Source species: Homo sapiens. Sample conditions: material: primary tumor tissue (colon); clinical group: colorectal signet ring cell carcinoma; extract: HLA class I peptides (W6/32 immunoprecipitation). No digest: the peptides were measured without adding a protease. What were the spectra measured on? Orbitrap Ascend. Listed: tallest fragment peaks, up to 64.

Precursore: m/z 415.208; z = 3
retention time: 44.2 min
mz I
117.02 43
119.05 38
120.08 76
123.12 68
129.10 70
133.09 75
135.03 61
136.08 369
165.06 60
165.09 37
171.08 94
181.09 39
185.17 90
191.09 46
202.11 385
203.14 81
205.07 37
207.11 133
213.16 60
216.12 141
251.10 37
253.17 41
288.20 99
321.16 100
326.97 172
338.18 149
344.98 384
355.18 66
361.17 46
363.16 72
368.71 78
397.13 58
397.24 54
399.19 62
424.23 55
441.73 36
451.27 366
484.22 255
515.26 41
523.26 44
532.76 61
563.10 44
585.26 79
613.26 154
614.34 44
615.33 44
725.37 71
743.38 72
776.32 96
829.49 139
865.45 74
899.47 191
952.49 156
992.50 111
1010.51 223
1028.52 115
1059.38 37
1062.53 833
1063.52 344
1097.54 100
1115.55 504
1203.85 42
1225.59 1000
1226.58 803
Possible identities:
* QSEREYIRY, 99%
Chemical formula: C54H82N16O18
Share of listed intensity explained: 38%
Protein: Intermembrane lipid transfer protein VPS13D (VPS13D, Q5THJ4)
Protein positions: 4129-4137
Protein's organism: Homo sapiens
Precursor neutral mass: 1242.602 Da
Residues whose order the peaks leave open: E5-Y6
Fragment assignments: y2 +RY at 338.18 | y3 +I at 451.27 | y5 +EY at 743.38 | y6 +R at 899.47 | y7 +E at 1028.52 | y8 +S at 1115.55 | b8 at 1062.53 | y2-NH3 at 321.16 | y5-H2O at 725.37 | y7-H2O at 1010.51 | y8-H2O at 1097.54 | b4-NH3 at 484.22 | b5-NH3 at 613.26 | b6-NH3 at 776.32 | b8-NH3 2+ at 523.26 | imm(Y) at 136.08